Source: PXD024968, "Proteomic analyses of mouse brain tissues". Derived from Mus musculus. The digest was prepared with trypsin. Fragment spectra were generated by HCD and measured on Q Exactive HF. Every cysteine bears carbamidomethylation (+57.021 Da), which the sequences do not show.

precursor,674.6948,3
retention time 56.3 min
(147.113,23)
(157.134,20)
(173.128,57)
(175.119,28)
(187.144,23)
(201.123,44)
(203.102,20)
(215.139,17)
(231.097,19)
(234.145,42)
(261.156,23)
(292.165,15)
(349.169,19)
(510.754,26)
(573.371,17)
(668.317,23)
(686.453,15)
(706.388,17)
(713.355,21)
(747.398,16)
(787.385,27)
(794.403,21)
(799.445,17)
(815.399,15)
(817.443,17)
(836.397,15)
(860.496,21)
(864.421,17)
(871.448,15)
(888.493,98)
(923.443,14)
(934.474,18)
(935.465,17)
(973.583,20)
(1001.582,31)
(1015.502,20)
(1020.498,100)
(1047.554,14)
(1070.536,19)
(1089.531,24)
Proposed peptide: YRILNASAIPEGQFIDSK, probability 0.90
Calculated monoisotopic mass: 2021.0582 Da | Mass error: +2.2 ppm | Cleavages seen: 6 of 17 | Species: Mus musculus | Observed mass: 2021.063 Da | Order not fixed by the main ion series: Y1-I9, G12-I15
Identified fragments:
147.113 → y1
234.145 → y2
349.169 → y3
510.754 → y9++
794.403 → y7
923.443 → y8
1020.498 → y9